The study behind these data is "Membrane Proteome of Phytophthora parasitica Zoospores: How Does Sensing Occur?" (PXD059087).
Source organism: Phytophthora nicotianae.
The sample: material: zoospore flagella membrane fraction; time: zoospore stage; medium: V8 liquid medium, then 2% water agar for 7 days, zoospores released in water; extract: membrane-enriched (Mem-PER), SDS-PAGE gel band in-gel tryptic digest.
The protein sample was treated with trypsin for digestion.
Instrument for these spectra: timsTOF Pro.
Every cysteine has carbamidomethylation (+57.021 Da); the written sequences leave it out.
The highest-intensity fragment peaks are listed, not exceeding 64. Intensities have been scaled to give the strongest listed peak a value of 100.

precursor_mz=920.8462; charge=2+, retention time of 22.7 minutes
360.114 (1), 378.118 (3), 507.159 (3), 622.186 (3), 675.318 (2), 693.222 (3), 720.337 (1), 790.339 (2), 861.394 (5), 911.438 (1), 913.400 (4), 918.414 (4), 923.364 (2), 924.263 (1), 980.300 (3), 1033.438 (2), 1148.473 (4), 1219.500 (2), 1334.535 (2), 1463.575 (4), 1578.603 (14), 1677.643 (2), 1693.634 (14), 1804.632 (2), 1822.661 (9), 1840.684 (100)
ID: YFNIHDAGN[Deamidated]DADEDDE
Probability correct: 99%
Molecular formula: C76H101N19O35; Explained intensity: 87%; Cleavages seen: 11 of 15; Measured neutral mass: 1839.678 Da; Stretches of unproven order: F2-H5, D6-A7
Peak annotations: 378.118 (y3) | 507.159 (y4) | 622.186 (y5) | 693.222 (y6) | 980.300 (y9) | 1677.643 (y15) | 675.318 (b5) | 861.394 (b7) | 918.414 (b8) | 1033.438 (b9) | 1148.473 (b10) | 1219.500 (b11) | 1334.535 (b12) | 1463.575 (b13) | 1578.603 (b14) | 1693.634 (b15) | 1840.684 (precursor)